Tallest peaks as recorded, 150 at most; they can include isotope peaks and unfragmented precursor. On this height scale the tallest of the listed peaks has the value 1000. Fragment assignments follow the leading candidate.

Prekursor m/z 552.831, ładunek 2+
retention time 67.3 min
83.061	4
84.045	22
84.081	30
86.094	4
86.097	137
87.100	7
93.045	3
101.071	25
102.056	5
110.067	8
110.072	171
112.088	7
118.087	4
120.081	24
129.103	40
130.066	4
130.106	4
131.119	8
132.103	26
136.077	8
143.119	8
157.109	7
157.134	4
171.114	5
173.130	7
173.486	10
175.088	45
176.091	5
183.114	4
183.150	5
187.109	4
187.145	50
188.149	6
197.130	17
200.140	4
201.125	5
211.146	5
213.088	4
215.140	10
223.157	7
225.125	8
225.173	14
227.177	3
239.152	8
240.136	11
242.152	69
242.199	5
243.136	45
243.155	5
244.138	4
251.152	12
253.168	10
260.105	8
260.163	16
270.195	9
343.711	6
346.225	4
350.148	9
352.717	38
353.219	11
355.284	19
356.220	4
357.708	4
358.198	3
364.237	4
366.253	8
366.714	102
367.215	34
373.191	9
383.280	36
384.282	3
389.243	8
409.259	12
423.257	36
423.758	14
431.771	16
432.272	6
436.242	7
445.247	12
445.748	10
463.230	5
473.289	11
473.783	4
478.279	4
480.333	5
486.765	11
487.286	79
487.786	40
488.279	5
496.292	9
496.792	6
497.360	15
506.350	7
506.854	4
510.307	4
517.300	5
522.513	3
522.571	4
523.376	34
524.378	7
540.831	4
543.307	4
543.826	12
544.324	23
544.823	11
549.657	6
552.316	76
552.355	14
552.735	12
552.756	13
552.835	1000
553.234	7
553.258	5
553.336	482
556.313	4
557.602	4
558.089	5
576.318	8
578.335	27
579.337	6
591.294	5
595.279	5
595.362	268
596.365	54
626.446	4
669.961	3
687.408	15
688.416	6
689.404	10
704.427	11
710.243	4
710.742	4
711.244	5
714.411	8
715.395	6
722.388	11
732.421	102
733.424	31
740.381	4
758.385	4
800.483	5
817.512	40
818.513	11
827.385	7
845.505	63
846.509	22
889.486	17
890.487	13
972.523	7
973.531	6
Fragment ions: 132.10 y_1 +L | 260.16 y_2 +Q | 510.31 y_4 +HL | 722.39 y_6 +PD | 270.20 b_2 +RL | 383.28 b_3 +L | 480.33 b_4 +P | 595.36 b_5 +D | 732.42 b_6 +H | 366.71 b_6++ | 845.51 b_7 +L | 423.26 b_7++ | 487.29 b_8++ +Q | 242.15 y_2-H2O | 243.14 y_2-NH3 | 356.22 y_3-NH3 | 253.17 b_2-NH3 | 366.25 b_3-NH3 | 578.34 b_5-NH3 | 714.41 b_6-H2O | 715.40 b_6-NH3 | 357.71 b_6-H2O++ | 358.20 b_6-NH3++ | 478.28 b_8-H2O++ | 242.20 a_2 | 355.28 a_3 | 704.43 a_6 | 817.51 a_7 | 543.83 parent-H2O++ | 544.32 parent-NH3++ | 552.84 parent++ | 183.15 internal LP-CO | 211.15 internal LP | 213.09 internal PD | 223.16 internal HL-CO | 227.18 internal LL | 251.15 internal HL | 350.15 internal PDH | 591.29 internal PDHLQ | 84.05 imm. Q-NH3 | 86.10 imm. L/I | 101.07 imm. Q | 110.07 imm. H | 112.09 imm. R-NH3 | 87.10 imm. L/I iso1 | 243.16 y_2-H2O iso1 | 244.14 y_2-NH3 iso1 | 367.22 b_6++ iso1 | 384.28 b_3 iso1 | 423.76 b_7++ iso1 | 487.79 b_8++ iso1 | 544.82 parent-NH3++ iso1 | 553.34 parent++ iso1 | 579.34 b_5-NH3 iso1 | 596.37 b_5 iso1 | 733.42 b_6 iso1 | 818.51 a_7 iso1 | 846.51 b_7 iso1
Likeliest peptide: RLLPDHLQL
Conf.: 0.80
Could also be: LRIPDHLQL (0.20)

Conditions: Organism(s): Homo sapiens. Sample conditions: run type: fraction series; strain: SK-N-MC expressing HLA-A*02:01; material: cells; health: Ewing sarcoma; treatment: interferon gamma; dose: 100 IU/mL; time: 24 h; extract: HLA class I peptides (bb7.2 immunoprecipitation); fraction: 5. The peptides went into the measurement without being digested by a protease. These are HCD spectra acquired on Orbitrap Fusion.